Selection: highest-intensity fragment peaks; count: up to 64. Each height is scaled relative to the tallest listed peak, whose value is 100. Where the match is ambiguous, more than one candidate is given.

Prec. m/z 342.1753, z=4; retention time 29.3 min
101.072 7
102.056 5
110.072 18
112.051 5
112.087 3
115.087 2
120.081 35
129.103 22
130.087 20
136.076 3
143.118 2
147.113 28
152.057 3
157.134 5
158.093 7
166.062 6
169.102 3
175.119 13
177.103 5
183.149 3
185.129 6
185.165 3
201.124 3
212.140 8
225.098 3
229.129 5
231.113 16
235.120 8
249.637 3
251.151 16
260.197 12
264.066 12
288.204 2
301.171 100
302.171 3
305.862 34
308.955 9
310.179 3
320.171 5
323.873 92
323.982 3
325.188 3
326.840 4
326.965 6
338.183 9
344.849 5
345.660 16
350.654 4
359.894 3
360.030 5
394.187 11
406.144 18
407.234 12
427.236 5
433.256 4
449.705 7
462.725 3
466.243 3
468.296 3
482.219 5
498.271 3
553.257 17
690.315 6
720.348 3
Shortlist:
- LHSLQPHAC[Carbamidomethyl]FR (very high)
Elemental formula: C60H92N20O15S
Precursor error: -3.7 ppm
Share of listed intensity explained: 26%
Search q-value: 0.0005
Organism: Homo sapiens
Measured neutral mass: 1364.672 Da
Peak assignments: y1 (175.119); y3 (482.219); y4 (553.257); y5 (690.315); y5++ (345.660); y6++ (394.187); b2 (251.151); b3 (338.183); y1-NH3 (158.093); y7-NH3++ (449.705); b3-H2O (320.171); b4-H2O (433.256); internal HSLQ (466.243); imm. Q (101.072); imm. H (110.072); imm. R-NH3 (112.087); imm. F (120.081)

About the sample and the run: The origin of the sample is Homo sapiens. Sample details: treatment: vehicle (DMSO); time: 7 h; method: label-free. The proteins had been digested by trypsin. Fragmentation technique: HCD.